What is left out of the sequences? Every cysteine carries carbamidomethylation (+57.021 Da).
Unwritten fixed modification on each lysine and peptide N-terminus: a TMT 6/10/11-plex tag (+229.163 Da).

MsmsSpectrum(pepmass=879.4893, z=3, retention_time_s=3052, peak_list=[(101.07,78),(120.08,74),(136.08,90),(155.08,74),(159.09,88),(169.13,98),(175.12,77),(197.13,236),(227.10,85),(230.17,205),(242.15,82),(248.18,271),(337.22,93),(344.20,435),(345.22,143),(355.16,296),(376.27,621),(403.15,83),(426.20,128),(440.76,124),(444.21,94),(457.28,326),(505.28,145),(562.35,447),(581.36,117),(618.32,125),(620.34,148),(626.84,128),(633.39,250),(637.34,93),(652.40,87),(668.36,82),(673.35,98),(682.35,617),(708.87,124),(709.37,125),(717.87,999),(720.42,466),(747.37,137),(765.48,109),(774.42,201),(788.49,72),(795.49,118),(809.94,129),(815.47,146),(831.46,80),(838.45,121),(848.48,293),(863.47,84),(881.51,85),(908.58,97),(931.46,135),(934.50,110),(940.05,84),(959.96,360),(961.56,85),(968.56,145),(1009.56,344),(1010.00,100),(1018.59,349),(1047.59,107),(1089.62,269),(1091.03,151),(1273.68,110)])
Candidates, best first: {"THIALDEPEQALAGLQSAWK": 0.99}
Mods: only the fixed ones; Theoretical neutral mass: 2635.4375 Da; Mass error: +3.2 ppm; Intensity explained: 61%; Bonds covered: 16 of 19; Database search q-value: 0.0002; Order not shown by the fragments: T1-I3, P8-E9
Fragment ions: 376.27 = y1 | 562.35 = y2 | 633.39 = y3 | 720.42 = y4 | 848.48 = y5 | 961.56 = y6 | 1018.59 = y7 | 1089.62 = y8 | 581.36 = b3 | 652.40 = b4 | 765.48 = b5 | 440.76 = b6^2 | 1009.56 = b7 | 505.28 = b7^2 | 618.32 = b9^2 | 682.35 = b10^2 | 717.87 = b11^2 | 774.42 = b12^2 | 809.94 = b13^2 | 838.45 = b14^2 | 831.46 = y5-NH3 | 673.35 = b10-H2O^2 | 708.87 = b11-H2O^2 | 227.10 = int EP | 242.15 = int LQ | 355.16 = int PEQ | 426.20 = int PEQA | 101.07 = imm(Q) | 159.09 = imm(W) | 230.17 = tag ion | 709.37 = b11-H2O^2+i

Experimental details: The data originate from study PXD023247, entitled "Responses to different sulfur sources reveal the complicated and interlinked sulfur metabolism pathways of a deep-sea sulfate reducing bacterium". Sample source (organism): Oceanidesulfovibrio marinus. The sample: run type: fraction series; strain: CS1; material: cells. Peptides were generated by digestion with trypsin. Fragmentation by HCD; spectra measured on Q Exactive Plus.